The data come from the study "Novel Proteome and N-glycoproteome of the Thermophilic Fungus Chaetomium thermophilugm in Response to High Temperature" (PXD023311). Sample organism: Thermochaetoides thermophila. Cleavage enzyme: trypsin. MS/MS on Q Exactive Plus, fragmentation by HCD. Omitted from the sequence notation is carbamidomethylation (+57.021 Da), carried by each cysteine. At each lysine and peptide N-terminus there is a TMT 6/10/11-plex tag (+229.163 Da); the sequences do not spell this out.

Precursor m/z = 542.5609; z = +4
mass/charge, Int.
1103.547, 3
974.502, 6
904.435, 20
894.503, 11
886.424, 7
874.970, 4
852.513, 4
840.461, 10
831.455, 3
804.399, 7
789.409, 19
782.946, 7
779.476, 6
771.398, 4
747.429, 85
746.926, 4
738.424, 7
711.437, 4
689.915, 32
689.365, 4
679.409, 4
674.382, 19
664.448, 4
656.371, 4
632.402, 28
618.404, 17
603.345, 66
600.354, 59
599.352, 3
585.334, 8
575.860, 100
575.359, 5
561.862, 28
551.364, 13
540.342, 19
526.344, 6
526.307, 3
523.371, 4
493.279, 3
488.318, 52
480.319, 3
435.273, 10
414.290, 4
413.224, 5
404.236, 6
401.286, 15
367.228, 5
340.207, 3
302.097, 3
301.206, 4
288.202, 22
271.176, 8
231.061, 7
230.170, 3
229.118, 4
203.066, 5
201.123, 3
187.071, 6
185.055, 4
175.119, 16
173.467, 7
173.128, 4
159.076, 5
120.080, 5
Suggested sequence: ALADIRPIAIDDADSIIR (99%)
Calculated mass: 2166.2211 Da
Mass error: -3.1 ppm
Bond coverage: 14 of 17
From protein: homocitrate synthase (CTHT_0044760, G0S969)
Taxon: Chaetomium thermophilum
Observed mass: 2166.214 Da
Order not shown by the fragments: A3-D4, I5-R6, P7-I8
Ions assigned: 159.08 -> internal AD-CO | 173.13 -> internal SI-CO | 175.12 -> y1 | 185.06 -> internal DS-H2O | 187.07 -> internal AD | 201.12 -> internal SI | 203.07 -> internal DS | 229.12 -> internal DI | 230.17 -> cleaved tag | 231.06 -> internal DD | 271.18 -> y2-NH3 | 288.20 -> y2 | 301.21 -> b1 | 302.10 -> internal DDA | 401.29 -> y3 | 414.29 -> b2 | 435.27 -> b6^2 | 488.32 -> y4 | 540.34 -> b8^2 | 575.86 -> b9^2 | 585.33 -> y5-H2O | 600.35 -> b4 | 603.35 -> y5 | 632.40 -> b10^2 | 656.37 -> y6-H2O | 674.38 -> y6 | 689.92 -> b11^2 | 738.42 -> b12-H2O^2 | 747.43 -> b12^2 | 771.40 -> y7-H2O | 782.95 -> b13^2 | 789.41 -> y7 | 831.46 -> b14-H2O^2 | 840.46 -> b14^2 | 852.51 -> b6-NH3 | 874.97 -> b15-H2O^2 | 886.42 -> y8-H2O | 904.44 -> y8